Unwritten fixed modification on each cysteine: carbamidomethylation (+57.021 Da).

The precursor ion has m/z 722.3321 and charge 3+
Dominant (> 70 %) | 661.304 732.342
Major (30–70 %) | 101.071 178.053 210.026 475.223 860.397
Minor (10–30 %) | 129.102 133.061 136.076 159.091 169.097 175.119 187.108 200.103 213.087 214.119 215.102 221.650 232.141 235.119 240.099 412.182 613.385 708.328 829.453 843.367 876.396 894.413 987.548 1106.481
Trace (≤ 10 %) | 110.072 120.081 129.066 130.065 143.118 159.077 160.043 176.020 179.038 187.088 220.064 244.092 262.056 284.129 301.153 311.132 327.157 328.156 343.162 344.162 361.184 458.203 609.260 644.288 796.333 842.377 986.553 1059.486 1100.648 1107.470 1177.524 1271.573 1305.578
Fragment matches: {"imm. Q": 101.071, "imm. H": 110.072, "int GT": 159.077, "imm. W": 159.091, "y1": 175.119, "a2": 187.108, "int AQ": 200.103, "int PD": 213.087, "b2": 215.102, "y2": 232.141, "int PH": 235.119, "int NE": 244.092, "y3-NH3": 344.162, "y3": 361.184, "int PDAQ": 412.182, "y4-NH3": 458.203, "y4": 475.223, "y5-NH3": 644.288, "y5": 661.304, "b7": 708.328, "y6": 732.342, "y7-H2O": 842.377, "y7-NH3": 843.367, "y7": 860.397, "b8-H2O": 876.396, "b8": 894.413, "y9": 1059.486, "b10": 1106.481, "b11": 1177.524, "y11": 1271.573, "b12": 1305.578}
Sequence: VDGTPHTWPDAQQAWNEGR - 99%
Molecular formula: C94H133N29O31; Calculated mass: 2163.9722 Da; Precursor error: +1.0 ppm; Matched intensity: 65%; Bond coverage: 12 of 18

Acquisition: Digested with trypsin. The experiment used Orbitrap Fusion as its mass spectrometer. Peaks come from MaxQuant's processed lists, in which most multiply charged fragments are given as 1+.